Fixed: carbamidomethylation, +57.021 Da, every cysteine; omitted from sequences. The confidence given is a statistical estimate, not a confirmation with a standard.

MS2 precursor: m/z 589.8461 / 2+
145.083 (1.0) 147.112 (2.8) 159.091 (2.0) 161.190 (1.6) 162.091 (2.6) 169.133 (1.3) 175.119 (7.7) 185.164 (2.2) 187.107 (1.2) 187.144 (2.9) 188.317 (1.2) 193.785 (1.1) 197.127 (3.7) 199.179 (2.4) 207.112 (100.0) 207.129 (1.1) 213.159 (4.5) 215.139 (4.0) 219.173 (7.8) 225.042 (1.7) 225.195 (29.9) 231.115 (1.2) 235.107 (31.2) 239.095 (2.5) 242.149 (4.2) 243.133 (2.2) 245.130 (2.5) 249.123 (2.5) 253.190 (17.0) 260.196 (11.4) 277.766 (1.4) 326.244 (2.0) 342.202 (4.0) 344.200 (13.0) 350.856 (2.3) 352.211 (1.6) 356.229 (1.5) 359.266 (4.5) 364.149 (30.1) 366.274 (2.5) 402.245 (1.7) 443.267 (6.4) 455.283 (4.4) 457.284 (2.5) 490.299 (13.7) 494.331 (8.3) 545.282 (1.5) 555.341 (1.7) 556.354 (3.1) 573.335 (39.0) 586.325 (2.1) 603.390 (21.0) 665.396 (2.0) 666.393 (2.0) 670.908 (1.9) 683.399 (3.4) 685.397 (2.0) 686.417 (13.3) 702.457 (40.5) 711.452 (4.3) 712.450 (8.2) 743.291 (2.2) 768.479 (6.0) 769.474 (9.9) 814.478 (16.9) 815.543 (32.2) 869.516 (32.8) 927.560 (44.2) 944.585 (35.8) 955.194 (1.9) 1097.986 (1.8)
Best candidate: SFEIVIMVLK
P(correct): 99%
Not ruled out: n/a
PTMs: none
Elemental formula: C56H95N11O14S
Intensity explained: 61%
Backbone bonds with an ion: 8 of 9
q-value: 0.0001
Precursor neutral mass: 1177.678 Da
Order taken from the database: S1-F2
Assigned peaks: 147.112: y1; 185.164: int(IV-CO); 207.112: a2; 213.159: int(IV); 215.139: int(EI-CO); 231.115: int(MV); 235.107: b2; 243.133: int(EI); 245.130: int(IM); 260.196: y2; 326.244: int(IVI); 342.202: int(EIV); 344.200: int(VIM); 359.266: y3; 364.149: b3; 443.267: int(VIMV); 455.283: int(EIVI); 457.284: int(IVIM); 490.299: y4; 603.390: y5; 702.457: y6; 815.543: y7; 927.560: y8-NH3; 944.585: y8

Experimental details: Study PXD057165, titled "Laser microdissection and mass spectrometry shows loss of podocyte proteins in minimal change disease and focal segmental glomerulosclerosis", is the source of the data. Taxonomy: Homo sapiens. FFPE kidney sections on PEN slides, deparaffinized; glomeruli laser-microdissected; proteins extracted by heating at 98°C in Tris/zwittergent, reduced with TCEP, alkylated with iodoacetamide, digested with trypsin/LysC; label-free LC-MS/MS on Q Exactive. Sample conditions: material: kidney glomeruli (laser-microdissected, FFPE biopsy); clinical group: membranous nephropathy. The digestion used trypsin. The data come from Q Exactive.